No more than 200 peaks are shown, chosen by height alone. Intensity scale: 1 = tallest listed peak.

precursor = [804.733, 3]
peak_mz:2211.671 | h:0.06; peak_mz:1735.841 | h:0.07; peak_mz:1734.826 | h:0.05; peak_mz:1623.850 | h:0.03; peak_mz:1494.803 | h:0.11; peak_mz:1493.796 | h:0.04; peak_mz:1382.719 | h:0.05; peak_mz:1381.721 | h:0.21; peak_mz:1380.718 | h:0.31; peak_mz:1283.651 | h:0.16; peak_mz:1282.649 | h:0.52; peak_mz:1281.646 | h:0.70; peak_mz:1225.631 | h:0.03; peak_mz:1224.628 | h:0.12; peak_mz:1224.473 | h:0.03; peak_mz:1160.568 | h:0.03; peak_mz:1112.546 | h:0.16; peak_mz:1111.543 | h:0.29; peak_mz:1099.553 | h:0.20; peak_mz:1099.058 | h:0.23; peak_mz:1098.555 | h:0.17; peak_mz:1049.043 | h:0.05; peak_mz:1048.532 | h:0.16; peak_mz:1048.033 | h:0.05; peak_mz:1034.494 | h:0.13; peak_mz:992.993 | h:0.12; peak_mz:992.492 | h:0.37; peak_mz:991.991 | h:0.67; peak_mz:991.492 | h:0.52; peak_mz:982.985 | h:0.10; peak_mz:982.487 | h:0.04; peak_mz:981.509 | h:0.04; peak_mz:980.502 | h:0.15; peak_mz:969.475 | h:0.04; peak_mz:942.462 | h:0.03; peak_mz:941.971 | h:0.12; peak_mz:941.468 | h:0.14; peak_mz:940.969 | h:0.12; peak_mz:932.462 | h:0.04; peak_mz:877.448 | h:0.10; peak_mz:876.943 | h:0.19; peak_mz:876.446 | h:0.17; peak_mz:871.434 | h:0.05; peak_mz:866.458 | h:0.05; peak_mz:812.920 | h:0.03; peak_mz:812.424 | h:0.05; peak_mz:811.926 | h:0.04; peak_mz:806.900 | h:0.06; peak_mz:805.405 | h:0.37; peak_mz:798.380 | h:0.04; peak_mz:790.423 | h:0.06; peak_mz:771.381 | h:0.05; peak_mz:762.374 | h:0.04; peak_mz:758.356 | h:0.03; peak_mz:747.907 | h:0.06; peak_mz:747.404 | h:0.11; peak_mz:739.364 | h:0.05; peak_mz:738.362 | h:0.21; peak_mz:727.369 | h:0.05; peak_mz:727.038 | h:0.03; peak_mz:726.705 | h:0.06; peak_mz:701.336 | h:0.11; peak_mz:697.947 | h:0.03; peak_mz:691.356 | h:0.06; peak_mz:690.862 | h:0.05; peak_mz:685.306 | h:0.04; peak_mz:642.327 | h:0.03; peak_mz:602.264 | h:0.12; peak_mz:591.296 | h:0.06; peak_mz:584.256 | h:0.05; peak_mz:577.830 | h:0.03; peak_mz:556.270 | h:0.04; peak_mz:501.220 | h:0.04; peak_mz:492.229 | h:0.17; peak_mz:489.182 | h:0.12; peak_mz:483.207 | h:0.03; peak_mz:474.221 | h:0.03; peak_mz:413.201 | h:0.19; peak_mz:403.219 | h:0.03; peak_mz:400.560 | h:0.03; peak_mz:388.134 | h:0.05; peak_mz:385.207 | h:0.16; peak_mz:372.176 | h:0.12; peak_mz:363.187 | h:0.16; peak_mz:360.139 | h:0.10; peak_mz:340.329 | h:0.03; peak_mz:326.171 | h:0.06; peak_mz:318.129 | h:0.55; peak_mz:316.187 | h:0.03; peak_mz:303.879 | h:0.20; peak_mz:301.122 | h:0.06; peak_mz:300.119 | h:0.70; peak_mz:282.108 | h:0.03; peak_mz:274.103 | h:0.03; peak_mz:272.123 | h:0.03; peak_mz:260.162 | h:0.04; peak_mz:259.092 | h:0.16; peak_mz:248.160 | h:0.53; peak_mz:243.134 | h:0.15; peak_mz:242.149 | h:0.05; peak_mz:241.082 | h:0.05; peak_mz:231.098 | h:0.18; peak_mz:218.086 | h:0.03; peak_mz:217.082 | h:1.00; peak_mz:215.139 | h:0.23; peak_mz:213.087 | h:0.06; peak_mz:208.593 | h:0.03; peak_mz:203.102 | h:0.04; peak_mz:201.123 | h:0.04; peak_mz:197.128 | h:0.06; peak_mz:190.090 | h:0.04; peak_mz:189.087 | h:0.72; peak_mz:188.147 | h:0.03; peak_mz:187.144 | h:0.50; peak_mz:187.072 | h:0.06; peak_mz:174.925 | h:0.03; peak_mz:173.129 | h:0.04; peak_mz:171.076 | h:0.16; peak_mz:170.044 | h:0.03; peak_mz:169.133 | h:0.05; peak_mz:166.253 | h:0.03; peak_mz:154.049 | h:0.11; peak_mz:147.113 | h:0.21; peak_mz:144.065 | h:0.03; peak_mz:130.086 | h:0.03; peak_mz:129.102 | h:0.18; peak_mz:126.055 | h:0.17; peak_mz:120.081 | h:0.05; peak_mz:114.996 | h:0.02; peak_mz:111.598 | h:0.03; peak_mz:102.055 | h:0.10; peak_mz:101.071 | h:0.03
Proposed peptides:
1. SETITEEELVGLMNKFVEDTK, 0.99
Mods: none
Calculated mass: 2411.1778 Da
Share of listed intensity explained: 79%
Cleavages seen: 19 of 20
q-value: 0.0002
Organism: Homo sapiens
Order not fixed by the main ion series: S1-E2
Interpreted peaks: 102.055 -> imm(E), 120.081 -> imm(F), 129.102 -> y1-H2O, 130.086 -> y1-NH3, 147.113 -> y1, 187.144 -> internal TI-CO, 188.147 -> internal TI-CO 13C, 189.087 -> a2, 190.090 -> a2 13C, 197.128 -> internal TI-H2O, 203.102 -> internal ET-CO, 213.087 -> internal ET-H2O, 215.139 -> internal TI, 217.082 -> b2, 218.086 -> b2 13C, 231.098 -> internal ET, 241.082 -> internal EE-H2O, 243.134 -> internal EL, 248.160 -> y2, 259.092 -> internal EE, 300.119 -> b3-H2O, 301.122 -> b3-H2O 13C, 316.187 -> internal TIT, 318.129 -> b3, 360.139 -> internal TEE, 363.187 -> y3, 372.176 -> internal EEL, 388.134 -> internal EEE, 413.201 -> b4-H2O, 474.221 -> y4-H2O, 489.182 -> internal TEEE, 492.229 -> y4, 501.220 -> internal EEEL, 556.270 -> y9 2+, 591.296 -> y5, 690.862 -> y12 2+, 738.362 -> y6, 739.364 -> y6 13C, 747.404 -> y13 2+, 747.907 -> y13 2+ 13C, 811.926 -> y14 2+, 812.424 -> y14 2+ 13C, 812.920 -> y14 2+ 13C2, 866.458 -> y7, 876.446 -> y15 2+, 876.943 -> y15 2+ 13C, 877.448 -> y15 2+ 13C2, 932.462 -> y16-NH3 2+, 940.969 -> y16 2+, 941.468 -> y16 2+ 13C, 941.971 -> y16 2+ 13C2, 980.502 -> y8, 981.509 -> y8 13C, 982.487 -> y17-H2O 2+, 982.985 -> y17-NH3 2+, 991.492 -> y17 2+, 991.991 -> y17 2+ 13C, 992.492 -> y17 2+ 13C2, 992.993 -> y17 2+ 13C3, 1048.033 -> y18 2+, 1098.555 -> y19 2+, 1099.058 -> y19 2+ 13C, 1099.553 -> y19 2+ 13C2, 1111.543 -> y9, 1112.546 -> y9 13C, 1224.628 -> y10, 1225.631 -> y10 13C, 1281.646 -> y11, 1282.649 -> y11 13C, 1283.651 -> y11 13C2, 1380.718 -> y12, 1381.721 -> y12 13C, 1382.719 -> y12 13C2, 1493.796 -> y13

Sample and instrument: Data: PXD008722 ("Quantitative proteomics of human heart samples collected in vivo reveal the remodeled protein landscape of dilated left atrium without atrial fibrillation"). Organism: Homo sapiens. Sample details: material: right atrium biopsy; clinical group: mitral valve regurgitation; fraction: 9. Protease: trypsin. Note that the data were acquired on Q Exactive with HCD fragmentation.